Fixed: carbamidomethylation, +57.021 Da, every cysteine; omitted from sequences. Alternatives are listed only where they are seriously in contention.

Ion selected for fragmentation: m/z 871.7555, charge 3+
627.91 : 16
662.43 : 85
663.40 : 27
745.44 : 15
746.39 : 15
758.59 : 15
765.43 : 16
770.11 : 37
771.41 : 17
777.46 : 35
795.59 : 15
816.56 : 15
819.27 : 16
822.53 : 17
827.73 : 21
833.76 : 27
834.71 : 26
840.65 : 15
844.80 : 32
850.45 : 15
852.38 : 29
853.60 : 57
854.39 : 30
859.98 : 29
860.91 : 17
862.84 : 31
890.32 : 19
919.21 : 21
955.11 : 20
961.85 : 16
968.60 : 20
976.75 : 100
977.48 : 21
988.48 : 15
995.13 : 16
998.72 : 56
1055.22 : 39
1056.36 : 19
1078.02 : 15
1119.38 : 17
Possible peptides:
#1 GTFAQLSELHCDKLHVDPENFR: probable
PTMs: only the fixed ones | Formula: C114H173N33O36S | Protein match: Globin B2 (GLNB2, A0A1K0FUK6) | Protein's organism: Equus caballus | Measured neutral mass: 2612.245 Da | Residues whose order the peaks leave open: G1-F3, E8-H10, C11-V16, P18-R22
Matched peaks:
627.91 : 16 (?)
662.43 : 85 (y5)
663.40 : 27 (y5 iso1)
745.44 : 15 (?)
746.39 : 15 (?)
758.59 : 15 (?)
765.43 : 16 (y12²⁺)
770.11 : 37 (y19³⁺)
771.41 : 17 (?)
777.46 : 35 (y6)
795.59 : 15 (?)
816.56 : 15 (b8-H2O)
819.27 : 16 (?)
822.53 : 17 (?)
827.73 : 21 (?)
833.76 : 27 (?)
834.71 : 26 (?)
840.65 : 15 (?)
844.80 : 32 (?)
850.45 : 15 (?)
852.38 : 29 (?)
853.60 : 57 (?)
854.39 : 30 (?)
859.98 : 29 (?)
860.91 : 17 (?)
862.84 : 31 (?)
890.32 : 19 (?)
919.21 : 21 (b16²⁺)
955.11 : 20 (y15²⁺)
961.85 : 16 (?)
968.60 : 20 (?)
976.75 : 100 (b17²⁺)
977.48 : 21 (?)
988.48 : 15 (?)
995.13 : 16 (?)
998.72 : 56 (y16²⁺)
1055.22 : 39 (y17²⁺)
1056.36 : 19 (?)
1078.02 : 15 (?)
1119.38 : 17 (y18²⁺)

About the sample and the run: The biological source of the sample is Equus caballus. Peptides were generated by digestion with trypsin. Instrument | Orbitrap Fusion. The fragment scans are low resolution (about ±0.5 m/z).